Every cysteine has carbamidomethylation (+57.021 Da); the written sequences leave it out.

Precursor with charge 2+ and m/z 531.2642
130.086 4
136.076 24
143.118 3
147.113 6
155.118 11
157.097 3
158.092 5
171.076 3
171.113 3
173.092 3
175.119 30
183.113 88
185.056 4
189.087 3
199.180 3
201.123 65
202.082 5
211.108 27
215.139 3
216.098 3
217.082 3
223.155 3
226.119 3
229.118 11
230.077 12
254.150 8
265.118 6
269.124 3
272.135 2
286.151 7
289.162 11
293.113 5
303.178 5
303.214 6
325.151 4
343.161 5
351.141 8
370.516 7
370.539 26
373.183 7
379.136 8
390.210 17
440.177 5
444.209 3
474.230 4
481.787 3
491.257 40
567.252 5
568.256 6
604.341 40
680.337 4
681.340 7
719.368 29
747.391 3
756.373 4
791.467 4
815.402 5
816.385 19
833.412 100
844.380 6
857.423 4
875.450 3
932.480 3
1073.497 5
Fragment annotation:
m/z 158.092: y1-NH3
m/z 171.076: int. TS-H2O
m/z 175.119: y1
m/z 189.087: int. TS
m/z 201.123: a2
m/z 202.082: int. ND-CO
m/z 211.108: b2-H2O
m/z 215.139: int. LT
m/z 216.098: int. SQ
m/z 229.118: b2
m/z 230.077: int. ND
m/z 286.151: y2-NH3
m/z 303.178: y2
m/z 325.151: b3-H2O
m/z 343.161: b3
m/z 373.183: y3-NH3
m/z 390.210: y3
m/z 440.177: b4-H2O
m/z 444.209: int. NDLT
m/z 474.230: y4-NH3
m/z 491.257: y4
m/z 604.341: y5
m/z 719.368: y6
m/z 815.402: y7-H2O
m/z 816.385: y7-NH3
m/z 833.412: y7
m/z 932.480: y8
Proposed peptide: (+42.01)-SVNDLTSQR (0.99)
Modified residues: acetylation on the N-terminus | Precursor mass error: -1.0 ppm | Bond coverage: 8 of 8 | From protein: Myosin-7 (MYH7, P12883) | Protein positions: 1269-1277

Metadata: Biological source: Homo sapiens. Conditions of this sample: clinical group: histologically normal; time: fetal; material: heart; extract: SDS-PAGE gel protein fractionation; method: gel fractionation, LTQ Orbitrap Velos; fraction: 09. The protease here was trypsin. Fragmentation mode: HCD.